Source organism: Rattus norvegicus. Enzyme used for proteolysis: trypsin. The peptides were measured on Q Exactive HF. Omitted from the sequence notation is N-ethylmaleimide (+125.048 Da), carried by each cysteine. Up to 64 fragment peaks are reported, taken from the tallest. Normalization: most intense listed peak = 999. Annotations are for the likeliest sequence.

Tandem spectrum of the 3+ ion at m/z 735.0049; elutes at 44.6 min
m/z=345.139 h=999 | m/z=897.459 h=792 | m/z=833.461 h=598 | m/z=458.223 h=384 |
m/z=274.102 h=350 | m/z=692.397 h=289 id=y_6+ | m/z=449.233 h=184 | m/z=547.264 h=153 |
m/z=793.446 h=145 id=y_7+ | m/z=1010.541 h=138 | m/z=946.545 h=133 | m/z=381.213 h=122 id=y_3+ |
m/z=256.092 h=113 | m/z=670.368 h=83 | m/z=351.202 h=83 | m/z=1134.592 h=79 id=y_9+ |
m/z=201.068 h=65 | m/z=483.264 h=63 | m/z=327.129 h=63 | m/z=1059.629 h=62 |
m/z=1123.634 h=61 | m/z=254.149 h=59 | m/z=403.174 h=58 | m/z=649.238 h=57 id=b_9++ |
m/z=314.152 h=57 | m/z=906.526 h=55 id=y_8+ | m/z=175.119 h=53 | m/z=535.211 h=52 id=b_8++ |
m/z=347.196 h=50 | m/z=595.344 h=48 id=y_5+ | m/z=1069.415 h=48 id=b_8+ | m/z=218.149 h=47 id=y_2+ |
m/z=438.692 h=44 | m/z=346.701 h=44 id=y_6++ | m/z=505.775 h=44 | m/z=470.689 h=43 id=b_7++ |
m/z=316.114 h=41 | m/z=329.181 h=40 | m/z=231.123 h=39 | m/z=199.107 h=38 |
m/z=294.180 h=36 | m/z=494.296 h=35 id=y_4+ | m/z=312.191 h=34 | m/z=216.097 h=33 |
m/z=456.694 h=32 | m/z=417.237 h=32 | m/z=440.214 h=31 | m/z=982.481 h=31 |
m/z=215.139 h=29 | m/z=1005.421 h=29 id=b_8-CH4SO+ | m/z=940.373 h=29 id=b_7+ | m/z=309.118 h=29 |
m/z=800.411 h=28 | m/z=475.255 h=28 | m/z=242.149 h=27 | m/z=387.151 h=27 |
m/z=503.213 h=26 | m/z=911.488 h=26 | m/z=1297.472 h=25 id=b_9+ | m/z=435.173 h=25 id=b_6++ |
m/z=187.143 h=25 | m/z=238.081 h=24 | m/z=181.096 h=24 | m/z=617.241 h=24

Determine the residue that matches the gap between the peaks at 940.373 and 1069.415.
For a gap of 129.042, the match is glutamate (E), with residue mass 129.043.

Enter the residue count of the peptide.
17 amino acid residues.

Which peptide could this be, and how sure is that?
KHNNCM(ox)AECLTPTIYAK, firm

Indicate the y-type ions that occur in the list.
y2, y3, y4, y5, y6, y7, y8 and y9.

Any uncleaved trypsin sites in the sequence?
The missed-cleavage count is 1, with no cut after K1.

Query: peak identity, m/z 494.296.
That's y_4+ at m/z 494.296, in other words the last 4 residues (IYAK), charge 1+.